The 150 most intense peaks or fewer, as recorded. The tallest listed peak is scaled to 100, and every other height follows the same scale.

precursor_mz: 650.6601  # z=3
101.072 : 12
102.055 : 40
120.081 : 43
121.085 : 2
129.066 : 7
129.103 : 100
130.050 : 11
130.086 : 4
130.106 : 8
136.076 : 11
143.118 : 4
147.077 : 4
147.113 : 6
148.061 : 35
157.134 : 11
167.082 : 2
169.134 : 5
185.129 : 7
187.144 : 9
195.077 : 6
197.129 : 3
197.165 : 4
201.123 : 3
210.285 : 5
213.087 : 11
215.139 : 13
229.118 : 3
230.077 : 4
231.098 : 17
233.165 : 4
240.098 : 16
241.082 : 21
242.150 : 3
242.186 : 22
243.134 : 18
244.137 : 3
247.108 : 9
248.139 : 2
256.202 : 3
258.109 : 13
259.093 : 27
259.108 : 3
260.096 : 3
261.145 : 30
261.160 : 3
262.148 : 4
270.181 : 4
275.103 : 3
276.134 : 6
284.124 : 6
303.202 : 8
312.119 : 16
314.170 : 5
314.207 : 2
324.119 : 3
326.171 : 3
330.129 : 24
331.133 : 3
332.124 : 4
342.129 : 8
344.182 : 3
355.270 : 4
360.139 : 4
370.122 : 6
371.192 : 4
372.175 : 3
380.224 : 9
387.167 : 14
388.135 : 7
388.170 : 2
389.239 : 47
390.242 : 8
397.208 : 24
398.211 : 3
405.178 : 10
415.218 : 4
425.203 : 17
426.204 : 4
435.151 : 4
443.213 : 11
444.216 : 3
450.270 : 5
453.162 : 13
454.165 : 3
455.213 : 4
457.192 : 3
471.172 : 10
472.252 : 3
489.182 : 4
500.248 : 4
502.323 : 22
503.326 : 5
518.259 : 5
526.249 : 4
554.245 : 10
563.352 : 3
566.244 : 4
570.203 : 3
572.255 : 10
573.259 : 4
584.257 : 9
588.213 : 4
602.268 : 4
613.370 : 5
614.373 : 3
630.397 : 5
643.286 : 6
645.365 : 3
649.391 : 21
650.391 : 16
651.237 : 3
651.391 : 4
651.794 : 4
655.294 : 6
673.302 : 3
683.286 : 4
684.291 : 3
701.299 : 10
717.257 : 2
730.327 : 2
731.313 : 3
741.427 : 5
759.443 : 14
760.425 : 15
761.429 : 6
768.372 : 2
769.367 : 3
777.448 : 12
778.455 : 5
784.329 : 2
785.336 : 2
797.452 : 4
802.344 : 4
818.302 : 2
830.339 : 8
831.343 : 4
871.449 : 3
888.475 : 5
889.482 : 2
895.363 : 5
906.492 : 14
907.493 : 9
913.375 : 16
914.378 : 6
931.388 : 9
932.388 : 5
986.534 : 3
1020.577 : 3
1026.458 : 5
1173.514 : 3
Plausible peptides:
* EEAIEEETLEQFLKLE - 0.99
Chemical formula: C86H136N18O33
Calculated monoisotopic mass: 1948.9517 Da
Intensity explained: 64%
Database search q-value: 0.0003
Observed mass: 1948.958 Da
Stretches of unproven order: Q11-F12
Peak annotations: immonium Q 101.07; a1 102.06; immonium F 120.08; immonium F 13C 121.09; y1-H2O 130.05; y1 148.06; int. AI-CO 157.13; int. AI 185.13; int. TL-CO 187.14; int. TL-H2O 197.13; int. TL 215.14; a2 231.10; int. FL-CO 233.17; int. EQ-H2O 240.10; b2-H2O 241.08; int. LK 242.19; y2-H2O 243.13; y2-H2O 13C 244.14; int. QF-CO 248.14; int. EQ 258.11; b2 259.09; b2 13C 260.10; y2 261.15; int. FL 261.16; y2 13C 262.15; int. QF 276.13; b3-H2O 312.12; int. EAI 314.17; int. ETL-H2O 326.17; b3 330.13; b3 13C 331.13; int. EET-H2O 342.13; int. ETL 344.18; int. LKL 355.27; int. EET 360.14; int. EEE-H2O 370.12; int. LEQ 371.19; int. IEE 372.18; y6-H2O^2+ 380.22; int. EQF-H2O 387.17; int. EEE 388.14; int. EQF-H2O 13C 388.17; y3 389.24; y3 13C 390.24; int. EQF 405.18; a4 415.22; b4-H2O 425.20; b4-H2O 13C 426.20; b4 443.21; b4 13C 444.22; int. EEET 489.18; y4 502.32; y4 13C 503.33; int. LEQF 518.26; b5-H2O 554.25; b5 572.26; b5 13C 573.26; a6 673.30; b6-H2O 683.29; b6-H2O 13C 684.29; b6 701.30; y6-H2O 759.44; y6-NH3 760.43; y6-NH3 13C 761.43; y6 777.45; y6 13C 778.46; a7 802.34; b7 830.34; b7 13C 831.34; y7-H2O 888.48; y7-H2O 13C 889.48; y7 906.49; y7 13C 907.49; b8-H2O 913.38; b8-H2O 13C 914.38; b8 931.39; b8 13C 932.39; b9-H2O 1026.46; b10 1173.51

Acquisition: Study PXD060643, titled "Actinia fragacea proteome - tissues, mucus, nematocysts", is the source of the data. Species of origin: Actinia fragacea. Conditions of this sample: extract: SDT buffer protein extract, trypsin digest. The digestion used trypsin. MS2 spectra: HCD, acquired on Q Exactive HF.